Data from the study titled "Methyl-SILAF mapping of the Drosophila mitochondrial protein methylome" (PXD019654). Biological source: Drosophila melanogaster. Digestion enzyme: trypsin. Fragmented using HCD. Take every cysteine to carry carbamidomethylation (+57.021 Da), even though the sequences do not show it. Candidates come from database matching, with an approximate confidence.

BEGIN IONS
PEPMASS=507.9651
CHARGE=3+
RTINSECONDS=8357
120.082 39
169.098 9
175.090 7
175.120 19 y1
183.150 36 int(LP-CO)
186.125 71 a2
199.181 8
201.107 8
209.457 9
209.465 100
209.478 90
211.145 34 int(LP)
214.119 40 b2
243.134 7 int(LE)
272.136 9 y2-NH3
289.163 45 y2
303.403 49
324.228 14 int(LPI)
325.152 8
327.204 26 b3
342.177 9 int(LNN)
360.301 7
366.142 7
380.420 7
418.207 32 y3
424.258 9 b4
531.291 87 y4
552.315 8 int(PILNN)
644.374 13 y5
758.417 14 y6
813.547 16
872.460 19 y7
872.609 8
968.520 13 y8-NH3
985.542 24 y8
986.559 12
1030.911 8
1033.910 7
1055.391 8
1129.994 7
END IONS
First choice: NVLPILNNLLENR - 99%
PTMs: none
Elemental formula: C67H116N20O20
Monoisotopic mass: 1520.8675 Da
Precursor error: +3.9 ppm
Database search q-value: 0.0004
Protein match: von Willebrand factor A domain-containing protein 8 (c12.2, M9PHH0)
Residues: 191-203
Measured neutral mass: 1520.873 Da
Residues whose order the peaks leave open: N1-V2